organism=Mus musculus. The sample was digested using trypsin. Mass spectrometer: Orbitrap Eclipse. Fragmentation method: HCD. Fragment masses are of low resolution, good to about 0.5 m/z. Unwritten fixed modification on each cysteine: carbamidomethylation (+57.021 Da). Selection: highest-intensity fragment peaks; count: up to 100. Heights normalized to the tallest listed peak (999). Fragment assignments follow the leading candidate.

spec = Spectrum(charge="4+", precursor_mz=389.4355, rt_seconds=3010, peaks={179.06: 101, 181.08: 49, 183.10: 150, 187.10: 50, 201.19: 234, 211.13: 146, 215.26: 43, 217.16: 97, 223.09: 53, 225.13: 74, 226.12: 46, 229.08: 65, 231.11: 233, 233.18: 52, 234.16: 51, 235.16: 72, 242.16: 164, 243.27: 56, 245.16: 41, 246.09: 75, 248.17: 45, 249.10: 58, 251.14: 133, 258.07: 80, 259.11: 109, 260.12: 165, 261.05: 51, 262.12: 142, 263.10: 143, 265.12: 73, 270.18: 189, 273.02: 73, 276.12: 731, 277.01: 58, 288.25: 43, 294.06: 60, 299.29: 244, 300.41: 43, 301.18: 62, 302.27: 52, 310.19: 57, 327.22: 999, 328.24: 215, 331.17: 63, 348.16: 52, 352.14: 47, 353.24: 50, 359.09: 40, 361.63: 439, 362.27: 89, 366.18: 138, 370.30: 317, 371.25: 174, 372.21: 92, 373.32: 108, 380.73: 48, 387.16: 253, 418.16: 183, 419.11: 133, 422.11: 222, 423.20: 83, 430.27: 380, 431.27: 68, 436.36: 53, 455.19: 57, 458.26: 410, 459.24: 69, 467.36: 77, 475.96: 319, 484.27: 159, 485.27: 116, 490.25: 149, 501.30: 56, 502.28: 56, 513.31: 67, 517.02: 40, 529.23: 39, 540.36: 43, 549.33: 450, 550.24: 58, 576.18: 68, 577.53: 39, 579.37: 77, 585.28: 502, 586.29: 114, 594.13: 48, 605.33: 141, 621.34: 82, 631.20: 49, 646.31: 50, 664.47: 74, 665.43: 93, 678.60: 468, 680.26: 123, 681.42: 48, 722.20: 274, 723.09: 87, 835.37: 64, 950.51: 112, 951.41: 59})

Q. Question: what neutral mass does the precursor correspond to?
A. Mass (neutral) 1553.713 Da, computed as (m/z − 1.00728) × 4.

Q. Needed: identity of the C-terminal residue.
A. The residue is lysine (K).

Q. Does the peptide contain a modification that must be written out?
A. None to report.

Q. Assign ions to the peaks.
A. y2 at 262.12, y3 at 422.11, y4 at 585.28, y5 at 722.20, y5²⁺ at 361.63, y6 at 835.37, y6²⁺ at 418.16, y7 at 950.51, y7²⁺ at 475.96, y8²⁺ at 549.33, b2 at 270.18, b3 at 327.22, b4 at 458.26, b5 at 605.33, y2-NH3 at 245.16, b3-NH3 at 310.19, a2 at 242.16, a3 at 299.29, a4 at 430.27, y3 13C at 423.20, b4 13C at 459.24, y4 13C at 586.29, y5 13C at 723.09, y7 13C at 951.41

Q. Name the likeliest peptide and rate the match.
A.
#1 RLGMFDLHYCDK 99%

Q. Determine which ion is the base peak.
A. Identity of m/z 327.22: b3 - the first 3 residues (RLG), charge 1+.

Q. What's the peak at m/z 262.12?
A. The ion at m/z 262.12 is y2, corresponding to the last 2 residues (DK), charge 1+.

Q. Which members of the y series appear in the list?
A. y2, y3, y4, y5, y6, y7 and y8.

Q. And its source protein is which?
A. Alpha-1-antiproteinase (SERPINA1, P34955, Bos taurus), residues 245 to 256.